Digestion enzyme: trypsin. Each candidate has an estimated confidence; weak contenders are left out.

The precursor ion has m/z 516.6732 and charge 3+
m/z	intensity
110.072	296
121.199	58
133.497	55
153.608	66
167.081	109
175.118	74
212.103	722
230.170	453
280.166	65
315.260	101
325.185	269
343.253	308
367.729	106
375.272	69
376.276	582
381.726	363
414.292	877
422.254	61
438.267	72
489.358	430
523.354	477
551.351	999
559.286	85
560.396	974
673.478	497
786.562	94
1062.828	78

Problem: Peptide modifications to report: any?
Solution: Yes - a TMT 6/10/11-plex tag on the N-terminus and a TMT 6/10/11-plex tag on K10.

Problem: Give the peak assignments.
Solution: 376.276 -> y(1), 489.358 -> y(2), 560.396 -> y(3), 673.478 -> y(4), 786.562 -> y(5), 343.253 -> b(1), 414.292 -> b(2), 551.351 -> b(3), 381.726 -> b(5)++, 438.267 -> b(6)++, 315.260 -> a(1), 523.354 -> a(3), 212.103 -> internal-PN, 325.185 -> internal-PNI, 110.072 -> imm. H, 230.170 -> whole tag

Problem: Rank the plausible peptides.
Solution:
1) [+229.1629]-LAHPNIIALK[+229.1629] | 0.99

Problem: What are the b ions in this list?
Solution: b1, b2, b3, b5 and b6.

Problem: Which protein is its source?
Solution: Mitogen-activated protein kinase kinase kinase 11 (MAP3K11, Q16584), residues 171 to 180.

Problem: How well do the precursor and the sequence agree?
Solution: By calculation the m/z is 516.6728, which means an error of +0.8 ppm.

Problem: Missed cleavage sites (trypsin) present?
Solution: No, none.